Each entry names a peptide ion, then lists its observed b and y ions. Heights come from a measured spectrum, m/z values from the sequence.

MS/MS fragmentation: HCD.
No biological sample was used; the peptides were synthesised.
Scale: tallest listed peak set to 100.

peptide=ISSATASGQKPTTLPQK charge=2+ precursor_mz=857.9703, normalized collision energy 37
m/z=147.113 y=9 ann=y1
m/z=201.123 y=11 ann=b2
m/z=275.171 y=11 ann=y2
m/z=288.155 y=3 ann=b3
m/z=372.224 y=100 ann=y3
m/z=460.240 y=3 ann=b5
m/z=485.308 y=9 ann=y4
m/z=687.404 y=3 ann=y6
m/z=784.456 y=38 ann=y7
m/z=803.389 y=3 ann=b9
m/z=912.551 y=7 ann=y8
m/z=1097.631 y=11 ann=y10
m/z=1184.663 y=12 ann=y11
m/z=1255.700 y=7 ann=y12
m/z=1356.748 y=7 ann=y13

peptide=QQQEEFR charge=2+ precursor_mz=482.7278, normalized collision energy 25
m/z=175.119 y=37 ann=y1
m/z=257.124 y=8 ann=b2
m/z=322.187 y=81 ann=y2
m/z=354.669 y=16 ann=y5++
m/z=451.230 y=100 ann=y3
m/z=580.273 y=69 ann=y4
m/z=708.331 y=91 ann=y5

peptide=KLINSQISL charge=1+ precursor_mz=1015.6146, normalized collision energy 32
m/z=242.186 y=7 ann=b2
m/z=355.270 y=38 ann=b3
m/z=460.277 y=4 ann=y4
m/z=469.313 y=18 ann=b4
m/z=661.352 y=4 ann=y6
m/z=684.404 y=76 ann=b6
m/z=797.488 y=100 ann=b7
m/z=884.520 y=30 ann=b8

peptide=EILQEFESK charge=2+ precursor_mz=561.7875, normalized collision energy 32
m/z=147.113 y=9 ann=y1
m/z=234.145 y=52 ann=y2
m/z=243.134 y=41 ann=b2
m/z=356.218 y=3 ann=b3
m/z=363.187 y=18 ann=y3
m/z=384.182 y=6 ann=y6++
m/z=440.724 y=11 ann=y7++
m/z=484.277 y=1 ann=b4
m/z=510.256 y=46 ann=y4
m/z=613.319 y=1 ann=b5
m/z=639.298 y=82 ann=y5
m/z=767.357 y=69 ann=y6
m/z=880.441 y=100 ann=y7
m/z=993.525 y=2 ann=y8

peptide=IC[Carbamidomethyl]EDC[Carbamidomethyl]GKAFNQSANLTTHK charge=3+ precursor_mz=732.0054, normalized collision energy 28
m/z=147.113 y=8 ann=y1
m/z=274.122 y=51 ann=b2
m/z=284.172 y=8 ann=y2
m/z=385.219 y=8 ann=y3
m/z=392.719 y=4 ann=y7++
m/z=403.165 y=10 ann=b3
m/z=467.691 y=4 ann=b8++
m/z=486.267 y=13 ann=y4
m/z=500.265 y=4 ann=y9++
m/z=518.192 y=5 ann=b4
m/z=557.286 y=8 ann=y10++
m/z=599.351 y=4 ann=y5
m/z=662.276 y=4 ann=b11++
m/z=713.394 y=15 ann=y6
m/z=758.897 y=16 ann=y14++
m/z=784.431 y=16 ann=y7
m/z=798.333 y=5 ann=b14++
m/z=838.912 y=31 ann=y15++
m/z=871.463 y=30 ann=y8
m/z=896.426 y=34 ann=y16++
m/z=934.376 y=5 ann=b8
m/z=960.947 y=100 ann=y17++
m/z=999.522 y=7 ann=y9
m/z=1040.962 y=58 ann=y18++
m/z=1081.444 y=5 ann=b9
m/z=1113.565 y=5 ann=y10
m/z=1260.633 y=6 ann=y11

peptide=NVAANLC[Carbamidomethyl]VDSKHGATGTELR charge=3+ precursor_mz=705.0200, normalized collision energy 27
m/z=175.119 y=2 ann=y1
m/z=214.119 y=30 ann=b2
m/z=285.156 y=15 ann=b3
m/z=288.203 y=7 ann=y2
m/z=356.193 y=5 ann=b4
m/z=470.236 y=2 ann=b5
m/z=471.244 y=3 ann=y9++
m/z=535.291 y=1 ann=y10++
m/z=575.315 y=2 ann=y5
m/z=578.807 y=4 ann=y11++
m/z=583.320 y=3 ann=b6
m/z=636.321 y=4 ann=y12++
m/z=655.320 y=2 ann=b12++
m/z=676.362 y=3 ann=y6
m/z=683.830 y=1 ann=b13++
m/z=685.855 y=4 ann=y13++
m/z=719.349 y=1 ann=b14++
m/z=747.400 y=1 ann=y7
m/z=765.870 y=20 ann=y14++
m/z=804.421 y=7 ann=y8
m/z=822.412 y=12 ann=y15++
m/z=879.434 y=26 ann=y16++
m/z=913.429 y=4 ann=b18++
m/z=914.952 y=41 ann=y17++
m/z=941.480 y=8 ann=y9
m/z=950.471 y=100 ann=y18++
m/z=1000.005 y=1 ann=y19++
m/z=1069.575 y=1 ann=y10
m/z=1156.607 y=2 ann=y11
m/z=1172.573 y=1 ann=b11
m/z=1271.634 y=1 ann=y12
m/z=1370.702 y=1 ann=y13
m/z=1530.733 y=1 ann=y14

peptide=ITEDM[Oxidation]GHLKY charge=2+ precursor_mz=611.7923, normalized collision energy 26
m/z=182.081 y=18 ann=y1
m/z=215.139 y=58 ann=b2
m/z=310.176 y=40 ann=y2
m/z=423.260 y=13 ann=y3
m/z=457.208 y=3 ann=b8++
m/z=459.209 y=11 ann=b4
m/z=504.726 y=28 ann=y8++
m/z=521.255 y=56 ann=b9++
m/z=555.250 y=100 ann=y9++
m/z=560.319 y=4 ann=y4
m/z=606.244 y=3 ann=b5
m/z=617.341 y=10 ann=y5
m/z=764.376 y=23 ann=y6
m/z=800.324 y=23 ann=b7
m/z=879.403 y=38 ann=y7
m/z=913.408 y=31 ann=b8
m/z=1008.445 y=90 ann=y8
m/z=1109.493 y=70 ann=y9

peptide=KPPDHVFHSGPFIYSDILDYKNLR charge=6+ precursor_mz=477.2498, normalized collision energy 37
m/z=175.119 y=36 ann=y1
m/z=226.155 y=17 ann=b2
m/z=270.149 y=6 ann=y6+++
m/z=288.150 y=4 ann=b5++
m/z=288.203 y=16 ann=y2
m/z=320.168 y=6 ann=b8+++
m/z=337.685 y=6 ann=b6++
m/z=347.206 y=38 ann=y5++
m/z=349.179 y=7 ann=b9+++
m/z=368.186 y=12 ann=b10+++
m/z=402.246 y=60 ann=y3
m/z=404.719 y=32 ann=y6++
m/z=438.235 y=11 ann=b4
m/z=461.261 y=55 ann=y7++
m/z=479.748 y=18 ann=b8++
m/z=517.803 y=18 ann=y8++
m/z=523.264 y=14 ann=b9++
m/z=530.341 y=63 ann=y4
m/z=551.775 y=62 ann=b10++
m/z=575.294 y=18 ann=b5
m/z=600.301 y=19 ann=b11++
m/z=618.833 y=31 ann=y10++
m/z=673.836 y=50 ann=b12++
m/z=693.404 y=91 ann=y5
m/z=730.378 y=7 ann=b13++
m/z=808.431 y=100 ann=y6
m/z=821.430 y=12 ann=b7
m/z=921.515 y=57 ann=y7
m/z=1034.599 y=6 ann=y8

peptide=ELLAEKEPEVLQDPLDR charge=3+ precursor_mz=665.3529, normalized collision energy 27
m/z=175.119 y=11 ann=y1
m/z=243.134 y=28 ann=b2
m/z=250.645 y=10 ann=y4++
m/z=290.146 y=3 ann=y2
m/z=356.218 y=6 ann=b3
m/z=372.188 y=9 ann=y6++
m/z=428.730 y=10 ann=y7++
m/z=500.283 y=100 ann=y4
m/z=520.269 y=5 ann=b9++
m/z=556.298 y=5 ann=b5
m/z=569.803 y=3 ann=b10++
m/z=591.312 y=8 ann=y10++
m/z=615.310 y=54 ann=y5
m/z=719.880 y=8 ann=y12++
m/z=743.368 y=73 ann=y6
m/z=784.402 y=13 ann=y13++
m/z=813.435 y=10 ann=b7
m/z=819.920 y=23 ann=y14++
m/z=856.452 y=39 ann=y7
m/z=876.462 y=32 ann=y15++
m/z=955.521 y=11 ann=y8
m/z=1039.531 y=19 ann=b9
m/z=1084.563 y=3 ann=y9
m/z=1138.599 y=18 ann=b10
m/z=1181.616 y=21 ann=y10
m/z=1251.683 y=4 ann=b11
m/z=1310.659 y=3 ann=y11

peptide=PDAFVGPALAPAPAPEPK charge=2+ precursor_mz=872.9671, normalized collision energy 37
m/z=147.113 y=4 ann=y1
m/z=213.087 y=53 ann=b2
m/z=244.166 y=46 ann=y2
m/z=284.124 y=100 ann=b3
m/z=431.193 y=28 ann=b4
m/z=470.261 y=37 ann=y4
m/z=530.261 y=3 ann=b5
m/z=541.298 y=5 ann=y5
m/z=587.282 y=2 ann=b6
m/z=638.351 y=42 ann=y6
m/z=709.388 y=5 ann=y7
m/z=755.372 y=2 ann=b8
m/z=806.441 y=31 ann=y8
m/z=868.456 y=1 ann=b9
m/z=877.478 y=10 ann=y9
m/z=990.562 y=2 ann=y10
m/z=1061.599 y=1 ann=y11
m/z=1158.652 y=7 ann=y12
m/z=1215.673 y=11 ann=y13
m/z=1314.742 y=2 ann=y14

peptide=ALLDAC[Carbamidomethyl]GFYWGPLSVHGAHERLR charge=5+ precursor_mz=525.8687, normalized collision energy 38
m/z=175.119 y=24 ann=y1
m/z=185.128 y=20 ann=b2
m/z=287.177 y=4 ann=y4++
m/z=288.203 y=6 ann=y2
m/z=298.213 y=4 ann=b3
m/z=325.846 y=3 ann=y8+++
m/z=391.225 y=4 ann=y6++
m/z=413.239 y=5 ann=b4
m/z=419.736 y=21 ann=y7++
m/z=425.574 y=5 ann=y11+++
m/z=444.304 y=5 ann=y3
m/z=457.925 y=16 ann=y12+++
m/z=476.932 y=11 ann=y13+++
m/z=488.265 y=42 ann=y8++
m/z=537.799 y=19 ann=y9++
m/z=581.315 y=93 ann=y10++
m/z=637.857 y=56 ann=y11++
m/z=686.384 y=38 ann=y12++
m/z=701.329 y=6 ann=b7
m/z=714.895 y=100 ann=y13++
m/z=807.934 y=28 ann=y14++
m/z=838.464 y=8 ann=y7
m/z=889.466 y=8 ann=y15++
m/z=991.511 y=5 ann=y17++

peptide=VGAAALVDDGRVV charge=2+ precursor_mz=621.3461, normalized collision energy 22
m/z=118.086 y=1 ann=y1
m/z=157.097 y=8 ann=b2
m/z=217.155 y=11 ann=y2
m/z=228.134 y=24 ann=b3
m/z=299.171 y=34 ann=b4
m/z=370.208 y=53 ann=b5
m/z=373.256 y=2 ann=y3
m/z=380.203 y=1 ann=y7++
m/z=430.277 y=14 ann=y4
m/z=436.745 y=1 ann=y8++
m/z=472.264 y=2 ann=y9++
m/z=483.293 y=76 ann=b6
m/z=507.783 y=5 ann=y10++
m/z=513.272 y=32 ann=b11++
m/z=543.301 y=7 ann=y11++
m/z=545.304 y=16 ann=y5
m/z=562.807 y=58 ann=b12++
m/z=571.812 y=5 ann=y12++
m/z=582.361 y=38 ann=b7
m/z=660.331 y=88 ann=y6
m/z=697.388 y=7 ann=b8
m/z=759.400 y=100 ann=y7
m/z=812.415 y=4 ann=b9
m/z=869.436 y=1 ann=b10
m/z=872.484 y=62 ann=y8
m/z=943.521 y=35 ann=y9
m/z=1014.558 y=10 ann=y10
m/z=1025.537 y=7 ann=b11
m/z=1085.595 y=2 ann=y11
m/z=1124.606 y=1 ann=b12
m/z=1142.616 y=3 ann=y12

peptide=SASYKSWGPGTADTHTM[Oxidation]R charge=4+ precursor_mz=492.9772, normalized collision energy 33
m/z=159.076 y=100 ann=b2
m/z=175.119 y=31 ann=y1
m/z=212.105 y=15 ann=y3++
m/z=280.634 y=14 ann=y4++
m/z=322.154 y=15 ann=y2
m/z=331.158 y=54 ann=y5++
m/z=368.170 y=57 ann=y10+++
m/z=423.202 y=44 ann=y3
m/z=424.190 y=25 ann=y7++
m/z=474.714 y=20 ann=y8++
m/z=503.225 y=62 ann=y9++
m/z=520.912 y=27 ann=y14+++
m/z=537.267 y=10 ann=b5
m/z=551.751 y=80 ann=y10++
m/z=560.261 y=36 ann=y4
m/z=580.262 y=98 ann=y11++
m/z=604.277 y=49 ann=y16+++
m/z=624.299 y=13 ann=b6
m/z=661.309 y=15 ann=y5
m/z=673.301 y=22 ann=y12++
m/z=716.817 y=34 ann=y13++
m/z=776.336 y=25 ann=y6
m/z=780.865 y=21 ann=y14++
m/z=847.373 y=20 ann=y7
m/z=1005.442 y=11 ann=y9